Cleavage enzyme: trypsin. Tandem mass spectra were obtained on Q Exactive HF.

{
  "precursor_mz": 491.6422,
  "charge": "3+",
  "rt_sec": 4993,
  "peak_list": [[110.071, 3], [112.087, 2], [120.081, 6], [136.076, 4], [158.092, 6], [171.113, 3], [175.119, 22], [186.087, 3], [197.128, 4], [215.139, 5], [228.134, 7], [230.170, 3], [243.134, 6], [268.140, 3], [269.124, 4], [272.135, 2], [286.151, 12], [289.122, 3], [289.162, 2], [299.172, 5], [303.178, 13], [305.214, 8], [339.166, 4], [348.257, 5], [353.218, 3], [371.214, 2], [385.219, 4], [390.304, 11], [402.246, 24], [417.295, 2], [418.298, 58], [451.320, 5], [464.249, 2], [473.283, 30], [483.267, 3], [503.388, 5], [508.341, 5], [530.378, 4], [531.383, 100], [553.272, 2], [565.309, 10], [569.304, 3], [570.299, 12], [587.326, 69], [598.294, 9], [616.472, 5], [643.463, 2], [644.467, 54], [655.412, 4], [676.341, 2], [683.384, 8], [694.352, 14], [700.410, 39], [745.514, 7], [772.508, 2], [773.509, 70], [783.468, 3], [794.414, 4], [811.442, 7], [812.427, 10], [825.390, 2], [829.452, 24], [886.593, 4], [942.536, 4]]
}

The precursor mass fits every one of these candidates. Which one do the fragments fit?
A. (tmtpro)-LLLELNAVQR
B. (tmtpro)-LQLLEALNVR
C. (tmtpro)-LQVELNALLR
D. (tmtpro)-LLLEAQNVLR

Answer: A

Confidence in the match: very high, 99%
Peak assignments: b2+ at 531.383; b4+ at 773.509; y5+ at 587.326; b1+ at 418.298; b3+ at 644.467; y6+ at 700.410; y4+ at 473.283; y7+ at 829.452; y3+ at 402.246; y1+ at 175.119; y2+ at 303.178; y5-NH3+ at 570.299; y2-NH3+ at 286.151; a1+ at 390.304; y7-NH3+ at 812.427; y6-NH3+ at 683.384; whole tag at 305.214; int(LN) at 228.134; y7-H2O+ at 811.442; a4+ at 745.514; y1-NH3+ at 158.092; int(LE) at 243.134; a2+ at 503.388; int(LE-CO) at 215.139; a3+ at 616.472; int(LNA) at 299.172; b5+ at 886.593; y3-NH3+ at 385.219; y8+ at 942.536; int(NA) at 186.087; int(AV) at 171.113; R-NH3 immonium at 112.087